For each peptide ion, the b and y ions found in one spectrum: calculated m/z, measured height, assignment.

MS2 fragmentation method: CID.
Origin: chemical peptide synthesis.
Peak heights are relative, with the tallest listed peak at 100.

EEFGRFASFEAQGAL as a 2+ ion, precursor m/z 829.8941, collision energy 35
m_z 260.160 i 2 ion y3+
m_z 388.219 i 10 ion y4+
m_z 406.161 i 2 ion b3+
m_z 419.198 i 1 ion b7++
m_z 459.256 i 12 ion y5+
m_z 536.248 i 2 ion b9++
m_z 588.299 i 14 ion y6+
m_z 600.770 i 4 ion b10++
m_z 619.283 i 12 ion b5+
m_z 627.317 i 9 ion y12++
m_z 636.288 i 7 ion b11++
m_z 700.852 i 47 ion y13++
m_z 728.828 i 35 ion b13++
m_z 735.367 i 17 ion y7+
m_z 764.347 i 100 ion b14++
m_z 765.373 i 68 ion y14++
m_z 766.352 i 21 ion b6+
m_z 822.399 i 2 ion y8+
m_z 837.389 i 23 ion b7+
m_z 893.436 i 5 ion y9+
m_z 924.421 i 18 ion b8+
m_z 1040.505 i 6 ion y10+
m_z 1071.489 i 41 ion b9+
m_z 1196.606 i 2 ion y11+
m_z 1200.532 i 30 ion b10+
m_z 1253.627 i 9 ion y12+
m_z 1271.569 i 21 ion b11+
m_z 1399.628 i 10 ion b12+
m_z 1400.696 i 8 ion y13+
m_z 1456.649 i 2 ion b13+

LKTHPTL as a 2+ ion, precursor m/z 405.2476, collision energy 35
m_z 132.102 i 2 ion y1+
m_z 233.150 i 6 ion y2+
m_z 242.186 i 17 ion b2+
m_z 330.202 i 100 ion y3+
m_z 339.700 i 41 ion b6++
m_z 343.234 i 3 ion b3+
m_z 348.706 i 28 ion y6++
m_z 467.261 i 3 ion y4+
m_z 480.293 i 67 ion b4+
m_z 568.309 i 55 ion y5+
m_z 577.346 i 3 ion b5+
m_z 678.393 i 6 ion b6+
m_z 696.404 i 10 ion y6+

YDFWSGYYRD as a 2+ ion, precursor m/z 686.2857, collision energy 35
m_z 279.098 i 21 ion b2+
m_z 290.146 i 7 ion y2+
m_z 380.667 i 2 ion y6++
m_z 426.166 i 29 ion b3+
m_z 453.209 i 36 ion y3+
m_z 473.706 i 2 ion y7++
m_z 547.241 i 25 ion y8++
m_z 604.754 i 11 ion y9++
m_z 612.245 i 45 ion b4+
m_z 616.273 i 15 ion y4+
m_z 619.767 i 29 ion b9++
m_z 673.294 i 56 ion y5+
m_z 699.277 i 8 ion b5+
m_z 756.299 i 9 ion b6+
m_z 760.326 i 100 ion y6+
m_z 919.362 i 13 ion b7+
m_z 946.405 i 46 ion y7+
m_z 1082.425 i 7 ion b8+
m_z 1093.474 i 29 ion y8+
m_z 1208.501 i 5 ion y9+

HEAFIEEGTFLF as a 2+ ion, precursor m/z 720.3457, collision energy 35
m_z 279.170 i 16 ion y2+
m_z 426.239 i 7 ion y3+
m_z 428.695 i 6 ion b7++
m_z 457.206 i 3 ion b8++
m_z 485.214 i 3 ion b4+
m_z 507.730 i 4 ion b9++
m_z 527.286 i 42 ion y4+
m_z 581.264 i 26 ion b10++
m_z 584.308 i 4 ion y5+
m_z 598.298 i 10 ion b5+
m_z 637.806 i 100 ion b11++
m_z 727.341 i 6 ion b6+
m_z 842.393 i 9 ion y7+
m_z 856.384 i 9 ion b7+
m_z 913.405 i 3 ion b8+
m_z 955.477 i 3 ion y8+
m_z 1014.453 i 12 ion b9+
m_z 1161.521 i 35 ion b10+
m_z 1274.605 i 4 ion b11+

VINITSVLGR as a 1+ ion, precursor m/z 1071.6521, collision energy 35
m_z 327.203 i 87 ion b3+
m_z 345.224 i 36 ion y3+
m_z 440.287 i 59 ion b4+
m_z 444.293 i 59 ion y4+
m_z 531.325 i 56 ion y5+
m_z 541.334 i 69 ion b5+
m_z 628.366 i 85 ion b6+
m_z 632.373 i 44 ion y6+
m_z 727.435 i 77 ion b7+
m_z 745.457 i 100 ion y7+
m_z 840.519 i 46 ion b8+
m_z 859.500 i 49 ion y8+
m_z 897.540 i 8 ion b9+
m_z 972.584 i 10 ion y9+